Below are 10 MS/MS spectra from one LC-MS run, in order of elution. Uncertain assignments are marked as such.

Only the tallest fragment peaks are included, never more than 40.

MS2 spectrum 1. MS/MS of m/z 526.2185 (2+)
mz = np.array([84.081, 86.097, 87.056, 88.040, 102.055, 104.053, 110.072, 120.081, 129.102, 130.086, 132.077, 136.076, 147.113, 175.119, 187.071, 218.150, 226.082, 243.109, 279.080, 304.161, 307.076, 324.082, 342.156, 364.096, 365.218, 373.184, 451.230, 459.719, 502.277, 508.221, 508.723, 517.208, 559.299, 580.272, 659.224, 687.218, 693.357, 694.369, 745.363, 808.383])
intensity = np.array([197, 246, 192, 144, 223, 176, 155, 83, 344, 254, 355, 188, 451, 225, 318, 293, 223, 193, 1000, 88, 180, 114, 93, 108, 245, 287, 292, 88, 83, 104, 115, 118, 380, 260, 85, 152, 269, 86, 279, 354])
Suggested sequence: C[+39.9949]YGEGHFAK
Posterior probability: 75%
Fragment matches: 84.081 = Imm-K-17, 102.055 = Imm-E, 110.072 = Imm-H, 120.081 = Imm-F, 129.102 = y1-18, 130.086 = y1-17, 136.076 = Imm-Y, 147.113 = y1, 187.071 = GE internal, 218.150 = y2, 279.080 = a2, 307.076 = b2, 342.156 = GHF internal, 364.096 = b3, 365.218 = y3, 373.184 = y7^2+, 502.277 = y4, 517.208 = precursor-18^2+, 559.299 = y5, 659.224 = a6, 687.218 = b6, 745.363 = y7

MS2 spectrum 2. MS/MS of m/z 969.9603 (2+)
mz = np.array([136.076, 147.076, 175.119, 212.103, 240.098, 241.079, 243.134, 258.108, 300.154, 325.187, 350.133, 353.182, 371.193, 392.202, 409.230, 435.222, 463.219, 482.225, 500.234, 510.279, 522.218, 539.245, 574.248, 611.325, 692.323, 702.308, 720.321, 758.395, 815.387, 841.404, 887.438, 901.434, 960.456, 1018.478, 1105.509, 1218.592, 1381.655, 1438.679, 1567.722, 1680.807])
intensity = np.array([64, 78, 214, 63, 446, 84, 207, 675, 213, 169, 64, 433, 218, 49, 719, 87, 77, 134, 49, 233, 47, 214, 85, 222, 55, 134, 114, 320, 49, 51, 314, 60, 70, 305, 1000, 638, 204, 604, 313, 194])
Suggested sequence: EQLEGYLSMEFTTPHR isolated at M+1
Posterior probability: 99%
Source protein: Vitellogenin (PSYICH_LOCUS4159, A0A9P0GA57) | Species: Psylliodes chrysocephalus
Fragment matches: 136.076 = Imm-Y, 175.119 = y1, 240.098 = b2-18, 241.079 = b2-17, 243.134 = LE internal, 258.108 = b2, 300.154 = LEG internal, 350.133 = EGY internal, 353.182 = b3-18, 371.193 = b3, 392.202 = y3-17, 409.230 = y3, 463.219 = LEGY internal, 482.225 = b4-18, 500.234 = b4, 510.279 = y4, 539.245 = b5-18, 611.325 = y5, 692.323 = a6, 702.308 = b6-18, 720.321 = b6, 758.395 = y6, 815.387 = b7-18, 887.438 = y7, 960.456 = precursor-18^2+, 1018.478 = y8, 1105.509 = y9, 1218.592 = y10, 1381.655 = y11, 1438.679 = y12, 1567.722 = y13, 1680.807 = y14

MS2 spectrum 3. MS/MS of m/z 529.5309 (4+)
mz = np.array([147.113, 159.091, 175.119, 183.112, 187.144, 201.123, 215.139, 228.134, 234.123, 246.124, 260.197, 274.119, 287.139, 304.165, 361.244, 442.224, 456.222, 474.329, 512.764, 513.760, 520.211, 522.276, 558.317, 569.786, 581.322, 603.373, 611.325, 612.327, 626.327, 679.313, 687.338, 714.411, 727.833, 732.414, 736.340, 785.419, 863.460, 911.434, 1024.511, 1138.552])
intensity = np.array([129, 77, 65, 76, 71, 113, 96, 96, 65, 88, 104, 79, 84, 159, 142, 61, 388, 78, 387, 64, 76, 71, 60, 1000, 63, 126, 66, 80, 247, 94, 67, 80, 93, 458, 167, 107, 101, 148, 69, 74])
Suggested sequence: HLRDPYEINLMEELTLK isolated at M+1
Posterior probability: 99%
Source protein: RNA helicase (PSYICH_LOCUS1688, A0A9P0CEE1) | Species: Psylliodes chrysocephalus
Fragment matches: 147.113 = y1, 187.144 = LT-28 internal, 215.139 = LT internal, 228.134 = IN internal, 260.197 = y2, 361.244 = y3, 456.222 = b7^2+, 474.329 = y4, 512.764 = b8^2+, 522.276 = b4, 569.786 = b9^2+, 603.373 = y5, 626.327 = b10^2+, 732.414 = y6, 863.460 = y7, 911.434 = b7

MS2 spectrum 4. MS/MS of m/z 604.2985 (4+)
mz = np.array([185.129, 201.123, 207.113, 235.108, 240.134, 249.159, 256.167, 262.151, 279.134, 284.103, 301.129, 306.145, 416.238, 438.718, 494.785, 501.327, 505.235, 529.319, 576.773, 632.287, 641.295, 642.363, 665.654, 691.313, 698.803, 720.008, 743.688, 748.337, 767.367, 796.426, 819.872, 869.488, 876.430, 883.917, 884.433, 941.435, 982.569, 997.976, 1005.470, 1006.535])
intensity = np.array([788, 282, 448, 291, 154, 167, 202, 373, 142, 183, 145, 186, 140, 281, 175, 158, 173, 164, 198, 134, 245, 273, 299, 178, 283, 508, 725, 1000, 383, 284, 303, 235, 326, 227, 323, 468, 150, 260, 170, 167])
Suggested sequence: LAAYLDKEIDEFEKGWNESR isolated at M+1
Posterior probability: 99%
Source protein: ATP synthase subunit b (PSYICH_LOCUS5346, A0A9P0CQM4) | Species: Psylliodes chrysocephalus
Fragment matches: 185.129 = b2, 207.113 = AY-28 internal, 235.108 = AY internal, 256.167 = b3, 262.151 = y2, 301.129 = WN internal, 306.145 = AAY internal, 438.718 = y7^2+, 505.235 = y4, 576.773 = y9^2+, 632.287 = y10-18^2+, 641.295 = y10^2+, 665.654 = y16^3+, 691.313 = y5, 698.803 = y11^2+, 720.008 = y17^3+, 743.688 = y18^3+, 748.337 = y6, 767.367 = y19^3+, 819.872 = y13^2+, 876.430 = y7, 883.917 = y14^2+, 941.435 = y15^2+, 997.976 = y16^2+, 1005.470 = y8

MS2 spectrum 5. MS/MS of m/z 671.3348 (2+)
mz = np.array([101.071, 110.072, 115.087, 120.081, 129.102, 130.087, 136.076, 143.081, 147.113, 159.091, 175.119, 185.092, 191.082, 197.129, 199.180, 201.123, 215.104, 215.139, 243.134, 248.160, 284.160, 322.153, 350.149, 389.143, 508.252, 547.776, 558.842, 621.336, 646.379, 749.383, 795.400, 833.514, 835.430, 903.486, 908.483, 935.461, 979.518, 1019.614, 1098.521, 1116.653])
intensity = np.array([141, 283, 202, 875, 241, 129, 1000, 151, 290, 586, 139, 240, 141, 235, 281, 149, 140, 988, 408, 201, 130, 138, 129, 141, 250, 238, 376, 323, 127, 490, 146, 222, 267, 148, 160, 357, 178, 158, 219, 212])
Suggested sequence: EIYWSDWITK isolated at M+1
Posterior probability: 99%
Source protein: Nidogen (PSYICH_LOCUS5710, A0A9P0GBN4) | Species: Psylliodes chrysocephalus
Fragment matches: 129.102 = y1-18, 130.087 = y1-17, 136.076 = Imm-Y, 147.113 = y1, 159.091 = Imm-W, 215.139 = a2, 243.134 = b2, 248.160 = y2, 322.153 = YW-28 internal, 350.149 = YW internal, 389.143 = WSD internal, 749.383 = y6, 935.461 = y7, 1098.521 = y8

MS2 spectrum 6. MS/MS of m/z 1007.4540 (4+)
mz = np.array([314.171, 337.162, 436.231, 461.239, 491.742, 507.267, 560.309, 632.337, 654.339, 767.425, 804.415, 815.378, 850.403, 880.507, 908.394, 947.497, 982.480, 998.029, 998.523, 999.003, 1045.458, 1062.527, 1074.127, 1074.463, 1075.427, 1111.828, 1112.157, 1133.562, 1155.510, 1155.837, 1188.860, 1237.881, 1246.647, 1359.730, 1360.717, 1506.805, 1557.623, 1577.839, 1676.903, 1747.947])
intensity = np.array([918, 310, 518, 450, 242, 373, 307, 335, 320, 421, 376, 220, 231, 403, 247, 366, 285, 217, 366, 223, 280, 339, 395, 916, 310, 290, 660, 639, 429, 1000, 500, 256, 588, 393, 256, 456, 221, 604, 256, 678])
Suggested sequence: AELFVMISNFDDDRVDQDVSGIC[+57.0215]NDADSFC[+57.0215]GIKDR isolated at M+3
Posterior probability: 55%
Fragment matches: 314.171 = b3, 461.239 = b4, 491.742 = y8^2+, 560.309 = b5, 982.480 = y8, 1074.127 = y28^3+, 1074.463 = y28^3+ isotope, 1111.828 = y29^3+, 1112.157 = y29^3+ isotope, 1155.510 = y30^3+, 1155.837 = y30^3+ isotope, 1557.623 = y13

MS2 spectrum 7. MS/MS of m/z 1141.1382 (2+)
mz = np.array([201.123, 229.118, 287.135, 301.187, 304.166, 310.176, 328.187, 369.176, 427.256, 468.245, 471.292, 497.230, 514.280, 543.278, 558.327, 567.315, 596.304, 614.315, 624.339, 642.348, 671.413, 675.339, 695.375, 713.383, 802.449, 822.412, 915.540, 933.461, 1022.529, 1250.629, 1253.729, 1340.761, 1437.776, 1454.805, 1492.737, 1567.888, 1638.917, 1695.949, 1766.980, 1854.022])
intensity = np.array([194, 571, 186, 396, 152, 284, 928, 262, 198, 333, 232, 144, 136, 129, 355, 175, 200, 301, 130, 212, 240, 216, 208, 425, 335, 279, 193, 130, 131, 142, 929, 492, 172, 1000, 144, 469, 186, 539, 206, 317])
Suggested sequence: EVIVSGGAINSPQLLMLSGIGPK isolated at M+1
Posterior probability: 65%
Lower-ranked matches: EVVISGGAINSPQLLMLSGIGPK isolated at M+1, 30%
Fragment matches, taking the likeliest candidate: 201.123 = a2, 229.118 = b2, 301.187 = y3, 471.292 = y5, 558.327 = y6, 567.315 = b6-18, 624.339 = b7-18, 642.348 = b7, 671.413 = y7, 695.375 = b8-18, 713.383 = b8, 802.449 = y8, 915.540 = y9, 1253.729 = y12, 1340.761 = y13, 1437.776 = y14-17, 1454.805 = y14, 1567.888 = y15, 1638.917 = y16, 1695.949 = y17

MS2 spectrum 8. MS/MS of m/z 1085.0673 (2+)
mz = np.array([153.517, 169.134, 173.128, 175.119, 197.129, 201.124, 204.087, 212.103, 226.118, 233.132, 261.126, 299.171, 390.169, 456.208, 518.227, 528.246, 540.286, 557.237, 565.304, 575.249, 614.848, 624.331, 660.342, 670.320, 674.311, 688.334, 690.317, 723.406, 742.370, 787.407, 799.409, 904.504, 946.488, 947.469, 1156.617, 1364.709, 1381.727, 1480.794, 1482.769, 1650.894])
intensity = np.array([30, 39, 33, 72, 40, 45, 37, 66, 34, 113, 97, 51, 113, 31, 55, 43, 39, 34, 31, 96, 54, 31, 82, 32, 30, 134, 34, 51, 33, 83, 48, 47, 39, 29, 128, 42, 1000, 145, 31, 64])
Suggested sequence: M[+15.9949]IEQGLVPQPIFSFYLNR isolated at M+1
Posterior probability: 99%
Source protein: Peptidase A1 domain-containing protein (PSYICH_LOCUS2317, A0A9P0CCU8) | Species: Psylliodes chrysocephalus
Fragment matches: 175.119 = y1, 197.129 = b2-64, 226.118 = PQ internal, 233.132 = a2, 261.126 = b2, 299.171 = QGL internal, 390.169 = b3, 518.227 = b4, 557.237 = b5-18, 565.304 = y4, 575.249 = b5, 624.331 = b6-64, 660.342 = a6, 670.320 = b6-18, 688.334 = b6, 723.406 = b7-64, 787.407 = b7, 799.409 = y6, 1156.617 = y9, 1364.709 = y11-17, 1381.727 = y11, 1480.794 = y12, 1650.894 = y14

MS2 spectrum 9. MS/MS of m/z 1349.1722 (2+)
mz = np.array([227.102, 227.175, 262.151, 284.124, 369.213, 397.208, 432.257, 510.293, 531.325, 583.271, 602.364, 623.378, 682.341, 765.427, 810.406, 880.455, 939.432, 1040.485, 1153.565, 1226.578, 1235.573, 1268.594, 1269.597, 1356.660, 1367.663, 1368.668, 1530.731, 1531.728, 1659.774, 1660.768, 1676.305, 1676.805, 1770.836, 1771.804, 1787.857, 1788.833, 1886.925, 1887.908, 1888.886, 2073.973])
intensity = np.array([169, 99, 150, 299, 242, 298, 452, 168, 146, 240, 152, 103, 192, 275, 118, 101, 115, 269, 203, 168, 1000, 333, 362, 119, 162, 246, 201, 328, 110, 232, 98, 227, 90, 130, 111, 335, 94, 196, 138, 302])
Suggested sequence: ILPEGIGEVQEYVDIC[+57.0215]DYAVGLSR isolated at M+2
Posterior probability: 70%
Lower-ranked matches: ILPEGIGEVQ[+0.9840]EYVDIC[+57.0215]DYAVGLSR isolated at M+1, 25%
Source protein: aldehyde dehydrogenase (NAD(+)) (PSYICH_LOCUS6667, A0A9P0CUI6) | Species: Psylliodes chrysocephalus
Fragment matches, taking the likeliest candidate: 227.175 = b2, 262.151 = y2, 284.124 = PEG internal, 397.208 = LPEG internal, 432.257 = y4, 510.293 = b5, 531.325 = y5, 583.271 = PEGIGE internal, 602.364 = y6, 623.378 = b6, 765.427 = y7, 880.455 = y8, 1040.485 = y9, 1153.565 = y10, 1226.578 = y22-17^2+, 1268.594 = y11, 1269.597 = y11 isotope, 1367.663 = y12, 1368.668 = y12 isotope, 1530.731 = y13, 1531.728 = y13 isotope, 1659.774 = y14, 1660.768 = y14 isotope

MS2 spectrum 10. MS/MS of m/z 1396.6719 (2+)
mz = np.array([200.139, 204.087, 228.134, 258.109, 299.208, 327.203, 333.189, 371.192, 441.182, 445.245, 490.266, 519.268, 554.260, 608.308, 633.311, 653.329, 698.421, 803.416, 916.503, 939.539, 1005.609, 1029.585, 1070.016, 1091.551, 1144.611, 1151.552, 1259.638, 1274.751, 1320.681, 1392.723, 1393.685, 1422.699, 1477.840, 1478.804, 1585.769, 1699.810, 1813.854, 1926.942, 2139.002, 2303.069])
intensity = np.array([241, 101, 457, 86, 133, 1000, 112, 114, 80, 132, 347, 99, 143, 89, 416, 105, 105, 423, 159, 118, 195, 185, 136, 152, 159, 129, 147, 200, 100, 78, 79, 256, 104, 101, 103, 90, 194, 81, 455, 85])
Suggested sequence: NLVYYPDINNYYDDLLGINWSAR isolated at M+1
Posterior probability: 99%
Source protein: Uncharacterized protein (PSYICH_LOCUS8423, A0A9P0GF62) | Species: Psylliodes chrysocephalus
Fragment matches: 200.139 = a2, 228.134 = b2, 299.208 = a3, 327.203 = b3, 333.189 = y3, 490.266 = b4, 519.268 = y4, 554.260 = PDINN internal, 633.311 = y5, 653.329 = b5, 803.416 = y7, 916.503 = y8, 1029.585 = y9, 1070.016 = y18^2+, 1144.611 = y10, 1151.552 = y19^2+, 1259.638 = y11, 1422.699 = y12, 1585.769 = y13, 1699.810 = y14, 1813.854 = y15, 1926.942 = y16, 2139.002 = y18

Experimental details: Sample origin: Psylliodes chrysocephalus. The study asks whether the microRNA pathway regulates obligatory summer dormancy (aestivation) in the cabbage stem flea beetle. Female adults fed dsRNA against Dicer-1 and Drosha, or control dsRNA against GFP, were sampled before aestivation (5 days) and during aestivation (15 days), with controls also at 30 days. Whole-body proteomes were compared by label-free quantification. Whole bodies of four females pooled, urea/thiourea extraction, chloroform/methanol precipitation, trypsin digestion in RapiGest, C18 StageTip cleanup; nano-LC reversed phase on Q Exactive HF, data-dependent top-10 HCD, label-free quantification in MaxQuant. Sample details: material: whole body, adult females (pool of 4). The protease used was trypsin. Spectra were acquired by HCD fragmentation.